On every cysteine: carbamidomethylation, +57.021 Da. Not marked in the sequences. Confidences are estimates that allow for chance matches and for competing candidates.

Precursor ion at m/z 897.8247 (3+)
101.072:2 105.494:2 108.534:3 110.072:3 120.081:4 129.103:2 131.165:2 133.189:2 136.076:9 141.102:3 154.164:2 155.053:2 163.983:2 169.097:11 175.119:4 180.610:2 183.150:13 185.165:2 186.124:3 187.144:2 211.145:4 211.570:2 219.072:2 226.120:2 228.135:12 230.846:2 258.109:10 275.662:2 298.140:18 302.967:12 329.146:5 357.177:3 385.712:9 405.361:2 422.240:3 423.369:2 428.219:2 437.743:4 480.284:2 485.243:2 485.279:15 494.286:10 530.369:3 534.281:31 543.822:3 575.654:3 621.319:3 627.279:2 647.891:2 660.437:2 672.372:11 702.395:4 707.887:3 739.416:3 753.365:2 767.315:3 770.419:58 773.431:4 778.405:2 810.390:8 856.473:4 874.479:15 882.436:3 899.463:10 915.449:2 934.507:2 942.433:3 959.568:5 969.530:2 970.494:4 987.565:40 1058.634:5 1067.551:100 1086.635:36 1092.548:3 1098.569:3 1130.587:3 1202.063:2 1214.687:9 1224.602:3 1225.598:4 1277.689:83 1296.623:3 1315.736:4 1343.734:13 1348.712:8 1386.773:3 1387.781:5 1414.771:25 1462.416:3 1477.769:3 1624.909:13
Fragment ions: 1067.551 y10, 1277.689 y12, 770.419 y7, 987.565 b9, 1086.635 b10, 534.281 y10^2, 1414.771 b13, 298.140 EAP internal, 874.479 b8, 485.279 b9-H2O^2, 183.150 PI-CO internal, 1343.734 b12, 1624.909 b15, 228.135 VQ internal, 672.372 b12^2, 169.097 AP internal, 258.109 QE internal, 899.463 y8, 494.286 b9^2, 385.712 y7^2, 1214.687 b11, 1387.781 a13+i, 1058.634 a10, 329.146 QEA internal, 959.568 a9, 120.081 F immonium, 702.395 b6, 856.473 b8-H2O, 970.494 y9, 1315.736 a12, 773.431 b7, 437.743 b8^2, 175.119 y1, 211.145 PI internal, 1386.773 a13, 543.822 b10^2, 707.887 b13^2, 1477.769 y14, 882.436 y8-NH3, 357.177 VQE internal, 141.102 AP-CO internal, 101.072 Q immonium, 185.165 a2, 226.120 PGA internal
Best candidate: VIRGFEATLVQEAPIPAEPGALQER
Conf.: very strong
Modified residues: none
Molecular formula: C120H195N33O37
Monoisotopic mass: 2690.4392 Da
Explained intensity: 81%
Cleavages seen: 13 of 24
Taxon: Homo sapiens

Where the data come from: Material from Homo sapiens was analysed. The sample was digested using trypsin. MS2 fragmentation method: HCD.